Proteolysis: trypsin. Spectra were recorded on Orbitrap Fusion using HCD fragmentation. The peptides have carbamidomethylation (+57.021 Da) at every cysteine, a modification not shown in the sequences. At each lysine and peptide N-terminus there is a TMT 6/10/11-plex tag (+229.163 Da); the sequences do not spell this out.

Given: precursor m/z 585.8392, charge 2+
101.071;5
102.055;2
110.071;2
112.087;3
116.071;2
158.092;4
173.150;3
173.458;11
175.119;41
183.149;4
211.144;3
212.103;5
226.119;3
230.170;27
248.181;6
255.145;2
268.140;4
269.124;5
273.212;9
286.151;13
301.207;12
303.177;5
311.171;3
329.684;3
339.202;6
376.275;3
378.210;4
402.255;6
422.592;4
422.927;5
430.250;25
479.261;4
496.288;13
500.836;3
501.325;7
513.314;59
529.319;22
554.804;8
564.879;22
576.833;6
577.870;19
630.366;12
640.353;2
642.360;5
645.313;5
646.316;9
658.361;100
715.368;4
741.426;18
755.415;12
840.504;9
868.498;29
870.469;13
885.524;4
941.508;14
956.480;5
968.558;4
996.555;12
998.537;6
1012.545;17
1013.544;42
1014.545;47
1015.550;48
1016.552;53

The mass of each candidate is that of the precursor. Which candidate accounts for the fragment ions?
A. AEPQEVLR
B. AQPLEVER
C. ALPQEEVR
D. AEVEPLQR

Choose D, AEVEPLQR. b and y ions with a match: 6 for A, 4 for B, 4 for C and 13 for D.

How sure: 99%
Ion assignments: 101.071 = imm. Q, 102.055 = imm. E, 112.087 = imm. R-NH3, 158.092 = y(1)-NH3, 175.119 = y(1), 183.149 = int PL-CO, 211.144 = int PL, 230.170 = tag ion, 273.212 = a(1), 286.151 = y(2)-NH3, 301.207 = b(1), 303.177 = y(2), 339.202 = int PLQ, 402.255 = a(2), 430.250 = b(2), 496.288 = y(4)-NH3, 501.325 = a(3), 513.314 = y(4), 529.319 = b(3), 576.833 = p-H2O++, 630.366 = a(4), 640.353 = b(4)-H2O, 642.360 = y(5), 658.361 = b(4), 741.426 = y(6), 755.415 = b(5), 840.504 = a(6), 868.498 = b(6), 870.469 = y(7), 968.558 = a(7), 996.555 = b(7)